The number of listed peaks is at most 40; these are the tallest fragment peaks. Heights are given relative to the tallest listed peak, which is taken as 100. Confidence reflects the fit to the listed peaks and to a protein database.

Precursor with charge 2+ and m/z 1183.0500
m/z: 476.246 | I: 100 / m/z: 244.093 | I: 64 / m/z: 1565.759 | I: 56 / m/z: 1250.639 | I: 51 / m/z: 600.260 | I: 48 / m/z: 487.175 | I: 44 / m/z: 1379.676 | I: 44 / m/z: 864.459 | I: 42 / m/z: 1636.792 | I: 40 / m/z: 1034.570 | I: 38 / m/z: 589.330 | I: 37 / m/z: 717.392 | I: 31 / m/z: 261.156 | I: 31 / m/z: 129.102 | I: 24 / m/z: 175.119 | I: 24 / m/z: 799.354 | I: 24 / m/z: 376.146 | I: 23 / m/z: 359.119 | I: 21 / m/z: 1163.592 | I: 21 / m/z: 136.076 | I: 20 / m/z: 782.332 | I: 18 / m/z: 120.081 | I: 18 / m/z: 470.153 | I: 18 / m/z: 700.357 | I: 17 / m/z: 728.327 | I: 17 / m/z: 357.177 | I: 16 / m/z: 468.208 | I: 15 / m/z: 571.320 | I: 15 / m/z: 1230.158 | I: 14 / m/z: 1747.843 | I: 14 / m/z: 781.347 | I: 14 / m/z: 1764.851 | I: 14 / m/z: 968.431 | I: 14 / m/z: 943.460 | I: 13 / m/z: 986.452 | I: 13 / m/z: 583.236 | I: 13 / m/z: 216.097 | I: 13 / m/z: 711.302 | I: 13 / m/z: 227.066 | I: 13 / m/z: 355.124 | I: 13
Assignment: DQDQLQAWESEGLFQISQNK with an M+1 precursor (90%)
Elemental formula: C102H154N28O37; Calculated monoisotopic mass: 2363.1030 Da; Matched intensity: 86%; Bonds covered: 15 of 19; Taxon: Homo sapiens; Measured neutral mass: 2364.085 Da (M+1 peak)
Explained peaks: 120.081 = imm(F), 129.102 = y1-H2O, 216.097 = a2, 227.066 = b2-NH3, 244.093 = b2, 261.156 = y2, 357.177 = int. DQL, 359.119 = b3, 470.153 = b4-NH3, 476.246 = y4, 487.175 = b4, 571.320 = y5-H2O, 583.236 = b5-NH3, 589.330 = y5, 600.260 = b5, 700.357 = y6-NH3, 711.302 = b6-NH3, 717.392 = y6, 728.327 = b6, 781.347 = b7-H2O, 782.332 = b7-NH3, 799.354 = b7, 864.459 = y7, 1034.570 = y9, 1163.592 = y10, 1250.639 = y11, 1379.676 = y12, 1565.759 = y13, 1636.792 = y14, 1747.843 = y15-NH3, 1764.851 = y15

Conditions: Sample organism: Homo sapiens. Experimental condition: run type: fraction series; strain: HEK293; material: cells; dose: 250 µg peptide; fraction: 01. Peptides were generated by digestion with trypsin. MS/MS fragmentation: HCD.